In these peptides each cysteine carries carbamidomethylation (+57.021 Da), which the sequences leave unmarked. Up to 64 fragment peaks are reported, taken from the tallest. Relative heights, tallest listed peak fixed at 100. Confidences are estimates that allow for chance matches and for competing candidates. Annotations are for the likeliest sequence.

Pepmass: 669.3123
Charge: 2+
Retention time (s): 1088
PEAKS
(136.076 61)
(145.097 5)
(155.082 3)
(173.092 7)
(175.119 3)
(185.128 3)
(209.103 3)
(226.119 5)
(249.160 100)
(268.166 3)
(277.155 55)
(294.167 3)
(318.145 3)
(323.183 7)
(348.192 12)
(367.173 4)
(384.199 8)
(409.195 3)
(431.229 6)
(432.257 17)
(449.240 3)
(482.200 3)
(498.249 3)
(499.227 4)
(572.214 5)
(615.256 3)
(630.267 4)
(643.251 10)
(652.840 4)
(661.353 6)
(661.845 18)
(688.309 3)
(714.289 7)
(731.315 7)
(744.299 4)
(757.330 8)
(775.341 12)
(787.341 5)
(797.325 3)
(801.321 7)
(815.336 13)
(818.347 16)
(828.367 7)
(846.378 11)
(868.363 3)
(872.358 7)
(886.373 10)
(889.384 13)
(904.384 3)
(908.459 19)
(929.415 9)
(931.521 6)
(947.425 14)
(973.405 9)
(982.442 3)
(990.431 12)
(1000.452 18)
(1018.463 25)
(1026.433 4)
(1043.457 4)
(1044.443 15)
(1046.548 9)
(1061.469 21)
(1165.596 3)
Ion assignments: 384.199 (y(3) +HAR[+0.9840]) | 499.227 (y(4) +D) | 630.267 (y(5) +M) | 731.315 (y(6) +T) | 818.347 (y(7) +S) | 889.384 (y(8) +A) | 990.431 (y(9) +T) | 1061.469 (y(10) +A) | 277.155 (b(2) +YL) | 348.192 (b(3) +A) | 449.240 (b(4) +T) | 367.173 (y(3)-NH3) | 482.200 (y(4)-NH3) | 714.289 (y(6)-NH3) | 801.321 (y(7)-NH3) | 872.358 (y(8)-NH3) | 973.405 (y(9)-NH3) | 1043.457 (y(10)-H2O) | 1044.443 (y(10)-NH3) | 431.229 (b(4)-H2O) | 249.160 (a(2)) | 145.097 (AT-CO internal) | 155.082 (AT-H2O internal) | 173.092 (AT internal) | 185.128 (LA internal) | 209.103 (HA internal) | 136.076 (Imm-Y)
Sequence: YLATASTMDHAR[+0.9840], moderate
Precursor neutral mass: 1336.610 Da

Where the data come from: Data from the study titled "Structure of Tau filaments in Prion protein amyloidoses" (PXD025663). The biological source of the sample is Homo sapiens. Conditions of this sample: material: frontal cortex; clinical group: Alzheimer disease; extract: sarkosyl-insoluble Tau fraction. The protease used was trypsin. How were the spectra acquired? On Orbitrap Fusion Lumos, using HCD.